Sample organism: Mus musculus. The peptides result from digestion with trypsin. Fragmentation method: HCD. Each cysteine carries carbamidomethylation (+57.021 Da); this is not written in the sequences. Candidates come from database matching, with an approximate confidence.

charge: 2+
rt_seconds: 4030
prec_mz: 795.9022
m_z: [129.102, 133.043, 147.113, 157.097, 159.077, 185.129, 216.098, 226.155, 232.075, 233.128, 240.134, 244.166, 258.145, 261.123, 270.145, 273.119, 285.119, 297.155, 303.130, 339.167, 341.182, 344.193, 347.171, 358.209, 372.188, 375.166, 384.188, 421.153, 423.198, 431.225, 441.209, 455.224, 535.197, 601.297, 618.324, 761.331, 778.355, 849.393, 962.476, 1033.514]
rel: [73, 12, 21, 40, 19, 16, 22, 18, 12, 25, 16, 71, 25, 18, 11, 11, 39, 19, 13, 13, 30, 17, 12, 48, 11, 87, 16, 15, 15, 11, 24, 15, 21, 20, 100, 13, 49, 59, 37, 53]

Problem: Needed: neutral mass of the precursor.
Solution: 1589.790 Da, which is the difference m/z − 1.00728 multiplied by 2.

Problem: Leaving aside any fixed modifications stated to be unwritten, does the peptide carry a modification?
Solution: No, there is none to report.

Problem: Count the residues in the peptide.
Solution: Length: 16 residues.

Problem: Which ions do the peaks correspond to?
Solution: 147.113 is y1 +K | 244.166 is y2 +P | 358.209 is y3 +N | 618.324 is y5 +PY | 778.355 is y6 +C | 849.393 is y7 +A | 962.476 is y8 +I | 1033.514 is y9 +A | 157.097 is b2 +GV | 258.145 is b3 +T | 372.188 is b5 +GG | 226.155 is y2-H2O | 341.182 is y3-NH3 | 601.297 is y5-NH3 | 761.331 is y6-NH3 | 240.134 is b3-H2O | 297.155 is b4-H2O | 441.209 is b6-H2O | 129.102 is a2 | 344.193 is a5 | 159.077 is int. TG | 185.129 is int. AI | 216.098 is int. TGG | 232.075 is int. AC | 233.128 is int. PY-CO | 261.123 is int. PY | 303.130 is int. TGGS | 375.166 is int. PYN | 421.153 is int. CPY | 535.197 is int. CPYN | 133.043 is imm(C(cam))

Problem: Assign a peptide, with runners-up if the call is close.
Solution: GVTGGSVAIACPYNPK
Estimated probability: 99%
Next best: none

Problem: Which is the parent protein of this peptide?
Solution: Polymeric immunoglobulin receptor (Pigr, O70570), residues 360 to 375.